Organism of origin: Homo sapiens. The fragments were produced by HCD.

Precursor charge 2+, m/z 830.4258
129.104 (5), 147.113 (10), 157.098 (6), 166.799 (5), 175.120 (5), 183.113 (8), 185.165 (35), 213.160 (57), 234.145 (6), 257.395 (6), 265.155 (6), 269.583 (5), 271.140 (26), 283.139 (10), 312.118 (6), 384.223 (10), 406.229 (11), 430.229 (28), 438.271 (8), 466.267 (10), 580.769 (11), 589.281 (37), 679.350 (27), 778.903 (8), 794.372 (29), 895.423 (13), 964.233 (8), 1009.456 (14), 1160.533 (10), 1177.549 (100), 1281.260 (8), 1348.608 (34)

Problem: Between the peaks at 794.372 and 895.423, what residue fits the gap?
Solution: Difference 101.051, in line with threonine (T) (residue mass 101.048).

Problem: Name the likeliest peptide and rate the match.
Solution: IVVGNPANTN(+0.98)C(+57.02)LTASK, probability 99%

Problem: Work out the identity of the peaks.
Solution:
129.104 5 y1-H2O
147.113 10 y1
157.098 6 VG internal
166.799 5 none
175.120 5 none
183.113 8 none
185.165 35 a2
213.160 57 b2
234.145 6 y2
257.395 6 none
265.155 6 none
269.583 5 none
271.140 26 VGN internal
283.139 10 NPA internal
312.118 6 none
384.223 10 none
406.229 11 y4
430.229 28 none
438.271 8 none
466.267 10 b5-NH3
580.769 11 y11-NH3++
589.281 37 y11++
679.350 27 y6
778.903 8 none
794.372 29 y7
895.423 13 y8
964.233 8 none
1009.456 14 y9
1160.533 10 y11-NH3
1177.549 100 y11
1281.260 8 none
1348.608 34 y13